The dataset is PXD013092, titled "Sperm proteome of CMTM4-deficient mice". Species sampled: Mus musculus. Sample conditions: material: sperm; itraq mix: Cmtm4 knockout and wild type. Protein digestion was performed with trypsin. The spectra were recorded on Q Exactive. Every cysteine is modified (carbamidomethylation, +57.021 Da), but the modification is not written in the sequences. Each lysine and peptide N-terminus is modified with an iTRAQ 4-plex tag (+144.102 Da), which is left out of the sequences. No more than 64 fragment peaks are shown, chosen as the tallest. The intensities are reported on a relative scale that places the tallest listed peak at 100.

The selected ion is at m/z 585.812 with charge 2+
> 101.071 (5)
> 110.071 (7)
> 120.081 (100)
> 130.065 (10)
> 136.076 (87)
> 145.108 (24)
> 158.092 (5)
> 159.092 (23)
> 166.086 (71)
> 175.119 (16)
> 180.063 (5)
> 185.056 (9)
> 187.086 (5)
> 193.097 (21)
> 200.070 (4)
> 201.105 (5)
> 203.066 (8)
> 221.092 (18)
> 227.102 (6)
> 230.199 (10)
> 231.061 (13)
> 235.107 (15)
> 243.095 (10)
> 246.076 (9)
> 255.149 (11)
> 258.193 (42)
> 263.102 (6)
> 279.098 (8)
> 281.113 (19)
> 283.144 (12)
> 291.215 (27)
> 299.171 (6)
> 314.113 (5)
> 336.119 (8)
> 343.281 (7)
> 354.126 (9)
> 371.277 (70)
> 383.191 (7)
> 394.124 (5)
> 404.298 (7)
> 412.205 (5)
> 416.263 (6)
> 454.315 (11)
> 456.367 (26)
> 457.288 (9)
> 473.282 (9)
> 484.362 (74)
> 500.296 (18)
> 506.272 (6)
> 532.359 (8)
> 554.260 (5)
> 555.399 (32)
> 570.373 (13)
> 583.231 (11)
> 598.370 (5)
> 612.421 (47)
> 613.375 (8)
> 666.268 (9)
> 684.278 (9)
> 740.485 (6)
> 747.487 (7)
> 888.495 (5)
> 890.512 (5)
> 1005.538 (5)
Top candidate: LLLAGYDDF
Probability correct: 0.99
Calculated mass: 1169.6090 Da
Matched intensity: 66%
Bond coverage: 7 of 8
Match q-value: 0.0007
Measured neutral mass: 1169.609 Da
Order not fixed by the main ion series: Y6-D7
Fragment assignments:
166.086 → y1
281.113 → y2
258.193 → b1
371.277 → b2
484.362 → b3
555.399 → b4
612.421 → b5
890.512 → b7
1005.538 → b8
263.102 → y2-18
230.199 → a1
343.281 → a2
456.367 → a3
193.097 → int. GY-28
203.066 → int. DD-28
221.092 → int. GY
231.061 → int. DD
279.098 → int. YD
336.119 → int. GYD
394.124 → int. YDD
120.081 → imm. F
136.076 → imm. Y
145.108 → intact tag